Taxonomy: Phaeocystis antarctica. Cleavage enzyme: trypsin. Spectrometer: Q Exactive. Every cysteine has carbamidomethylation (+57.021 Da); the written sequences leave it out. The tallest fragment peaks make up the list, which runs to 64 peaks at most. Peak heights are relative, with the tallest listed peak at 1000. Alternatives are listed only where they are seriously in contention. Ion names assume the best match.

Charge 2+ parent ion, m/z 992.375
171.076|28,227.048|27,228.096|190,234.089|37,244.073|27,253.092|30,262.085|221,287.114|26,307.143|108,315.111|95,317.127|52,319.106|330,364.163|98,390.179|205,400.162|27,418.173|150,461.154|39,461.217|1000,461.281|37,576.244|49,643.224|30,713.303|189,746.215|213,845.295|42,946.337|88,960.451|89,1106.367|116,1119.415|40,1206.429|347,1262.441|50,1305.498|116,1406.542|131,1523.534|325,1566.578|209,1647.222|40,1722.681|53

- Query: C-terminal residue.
  Lysine (K)

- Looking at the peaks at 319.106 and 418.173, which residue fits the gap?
  The observed gap, 99.067, agrees with the residue mass of valine (V), 99.068.

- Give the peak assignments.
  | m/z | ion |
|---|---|
| 307.14 | y2 +CK |
| 364.16 | y3 +G |
| 461.22 | y4 +P |
| 576.24 | y5 +D |
| 713.30 | y6 +H |
| 1206.43 | y10 |
| 1305.50 | y11 +V |
| 1406.54 | y12 +T |
| 1566.58 | y13 +C |
| 1722.68 | y15 +GV |
| 262.09 | b2 +TC |
| 319.11 | b3 +G |
| 418.17 | b4 +V |
| 1523.53 | b13 |
| 244.07 | b2-H2O |
| 400.16 | b4-H2O |
| 234.09 | a2 |
| 390.18 | a4 |
| 253.09 | DH internal |
| 315.11 | PGC internal |
| 317.13 | CGV internal |

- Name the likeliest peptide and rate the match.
  TCGVCTVSCMDHDPGCK
Posterior probability: 99%

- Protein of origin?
  ShKT domain-containing protein (PANT1444_LOCUS7745, A0A7S0EEM6), residues 204 to 220; it is shared, with other genes numbering 1.

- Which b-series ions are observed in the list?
  b2, b3, b4 and b13.